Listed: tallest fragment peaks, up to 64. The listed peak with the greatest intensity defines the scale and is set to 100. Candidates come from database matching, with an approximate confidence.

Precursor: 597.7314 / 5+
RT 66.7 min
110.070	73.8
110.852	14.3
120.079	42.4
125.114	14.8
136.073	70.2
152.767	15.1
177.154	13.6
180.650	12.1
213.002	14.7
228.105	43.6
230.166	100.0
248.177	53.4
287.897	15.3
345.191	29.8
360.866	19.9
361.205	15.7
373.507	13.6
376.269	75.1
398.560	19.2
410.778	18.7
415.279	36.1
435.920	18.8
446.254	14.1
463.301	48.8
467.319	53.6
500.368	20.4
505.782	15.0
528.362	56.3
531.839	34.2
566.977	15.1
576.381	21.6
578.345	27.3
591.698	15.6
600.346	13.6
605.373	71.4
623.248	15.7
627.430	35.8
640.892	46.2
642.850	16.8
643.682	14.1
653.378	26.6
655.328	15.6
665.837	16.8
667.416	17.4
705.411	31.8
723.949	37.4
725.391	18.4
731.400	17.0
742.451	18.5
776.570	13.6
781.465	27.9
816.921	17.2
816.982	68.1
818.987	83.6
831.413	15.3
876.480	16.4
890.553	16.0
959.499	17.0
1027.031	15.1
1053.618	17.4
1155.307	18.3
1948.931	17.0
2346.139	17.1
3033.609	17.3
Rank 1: K(+229.16)GIVDQSQQAYQEAFEISK(+229.16)K(+229.16) - confident
Calculated monoisotopic mass: 2983.6587 Da
Precursor mass error: -12.7 ppm
Intensity explained: 39%
Cleavages seen: 12 of 19
From protein: 14-3-3 protein zeta/delta (Ywhaz, P63101)
Species: Mus musculus
Neutral mass: 2983.621 Da
Marked peaks:
imm F	120.079
imm Y	136.073
whole tag	230.166
y1	376.269
y3^2	410.778
b2	415.279
y4^2	467.319
a3	500.368
b3	528.362
y5^2	531.839
y6^2	605.373
b4	627.430
y7^2	640.892
b10^2	642.850
y8^2	705.411
b5	742.451

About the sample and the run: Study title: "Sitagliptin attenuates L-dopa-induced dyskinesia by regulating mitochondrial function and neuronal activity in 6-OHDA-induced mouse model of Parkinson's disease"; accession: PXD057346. The sample is from Mus musculus. Conditions of this sample: run type: fraction series; material: striatum; mixed conditions: vehicle + L-dopa and sitagliptin + L-dopa; fraction: fraction 03. The protein sample was treated with trypsin for digestion. Instrument: Orbitrap Exploris 240, HCD.